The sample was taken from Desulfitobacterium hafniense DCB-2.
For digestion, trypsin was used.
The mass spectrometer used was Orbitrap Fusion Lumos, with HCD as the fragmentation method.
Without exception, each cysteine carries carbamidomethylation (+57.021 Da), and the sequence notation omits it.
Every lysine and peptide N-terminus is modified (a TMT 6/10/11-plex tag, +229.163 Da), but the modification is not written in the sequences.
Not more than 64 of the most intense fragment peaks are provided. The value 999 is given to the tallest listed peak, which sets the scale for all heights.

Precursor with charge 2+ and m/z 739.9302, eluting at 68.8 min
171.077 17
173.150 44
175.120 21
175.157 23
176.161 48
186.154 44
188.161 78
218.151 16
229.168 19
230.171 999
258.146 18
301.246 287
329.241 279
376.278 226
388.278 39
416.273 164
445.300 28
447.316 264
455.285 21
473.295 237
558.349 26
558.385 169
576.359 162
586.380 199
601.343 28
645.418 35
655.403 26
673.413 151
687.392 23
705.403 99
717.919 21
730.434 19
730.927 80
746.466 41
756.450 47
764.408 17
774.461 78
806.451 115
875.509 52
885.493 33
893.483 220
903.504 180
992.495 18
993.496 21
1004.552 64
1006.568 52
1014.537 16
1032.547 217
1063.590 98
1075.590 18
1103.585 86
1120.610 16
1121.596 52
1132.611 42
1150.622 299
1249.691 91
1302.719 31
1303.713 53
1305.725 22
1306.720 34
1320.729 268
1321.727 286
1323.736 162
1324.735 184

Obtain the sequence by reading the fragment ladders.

The neutral mass calculated from the precursor m/z 739.9302 and charge 2+ is 1477.846 Da.

Take water plus a proton (19.018) as the start and read the y series from the C-terminus:
y1 376.278: +357.260 = K(+229.16)
y2 447.316: +71.038 = A
y3 576.359: +129.043 = E
y4 705.403: +129.044 = E
y5 806.451: +101.048 = T
y6 893.483: +87.032 = S
y7 1006.568: +113.085 = L/I
y8 1063.590: +57.022 = G
y9 1150.622: +87.032 = S
Last y ion to MH+: 328.23 = V with the terminal +229.16

The b ladder begins at 1.007 (a proton) and is read from the N-terminus:
b1 329.241: +328.234 = V with the terminal +229.16
b2 416.273: +87.032 = S
b3 473.295: +57.022 = G
b4 586.380: +113.085 = L/I
b5 673.413: +87.033 = S
b6 774.461: +101.048 = T
b7 903.504: +129.043 = E
b8 1032.547: +129.043 = E
b9 1103.585: +71.038 = A
Going from the last b ion to the whole peptide (MH+ minus water): 357.26 = K(+229.16)

The matching peptide is VSGLSTEEAK; 1477.839 Da is its calculated mass. These steps cannot tell L from I.

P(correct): 0.99
Peaks accounted for: 230.171 = whole tag, 258.146 = SGL internal, 301.246 = a1, 329.241 = b1, 376.278 = y1, 388.278 = a2, 416.273 = b2, 445.300 = a3, 447.316 = y2, 455.285 = b3-H2O, 473.295 = b3, 558.349 = y3-H2O, 558.385 = a4, 576.359 = y3, 586.380 = b4, 645.418 = a5, 655.403 = b5-H2O, 673.413 = b5, 687.392 = y4-H2O, 705.403 = y4, 730.927 = p-H2O++, 746.466 = a6, 756.450 = b6-H2O, 774.461 = b6, 806.451 = y5, 875.509 = a7, 885.493 = b7-H2O, 893.483 = y6, 903.504 = b7, 1004.552 = a8, 1006.568 = y7, 1014.537 = b8-H2O, 1032.547 = b8, 1063.590 = y8, 1075.590 = a9, 1103.585 = b9, 1132.611 = y9-H2O, 1150.622 = y9